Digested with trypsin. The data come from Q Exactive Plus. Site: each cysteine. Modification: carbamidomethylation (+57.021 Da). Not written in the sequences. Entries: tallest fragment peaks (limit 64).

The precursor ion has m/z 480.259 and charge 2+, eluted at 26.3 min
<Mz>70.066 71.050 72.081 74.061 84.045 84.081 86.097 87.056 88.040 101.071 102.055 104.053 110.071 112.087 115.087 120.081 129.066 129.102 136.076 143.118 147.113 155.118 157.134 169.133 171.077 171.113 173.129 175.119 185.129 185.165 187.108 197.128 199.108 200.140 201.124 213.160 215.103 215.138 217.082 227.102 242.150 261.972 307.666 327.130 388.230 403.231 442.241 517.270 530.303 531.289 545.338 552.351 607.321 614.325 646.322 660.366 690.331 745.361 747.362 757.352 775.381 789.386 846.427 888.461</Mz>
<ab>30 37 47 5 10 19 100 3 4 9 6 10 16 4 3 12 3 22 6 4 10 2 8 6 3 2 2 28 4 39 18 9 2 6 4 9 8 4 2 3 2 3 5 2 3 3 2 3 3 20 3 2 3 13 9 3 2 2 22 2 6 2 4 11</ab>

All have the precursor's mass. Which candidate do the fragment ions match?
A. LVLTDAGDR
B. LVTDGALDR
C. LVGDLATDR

Answer: B

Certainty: almost certain, 98%
Ion assignments:
mz,ion
72.081,imm V
74.061,imm T
86.097,imm L/I
88.040,imm D
101.071,internal GA-CO
112.087,imm R-NH3
129.066,internal GA
157.134,internal AL-CO
173.129,internal VT-CO
175.119,y1
185.129,internal AL
185.165,a2
201.124,internal VT
213.160,b2
217.082,internal TD
242.150,internal GAL
403.231,y3
531.289,y5
646.322,y6
747.362,y7
846.427,y8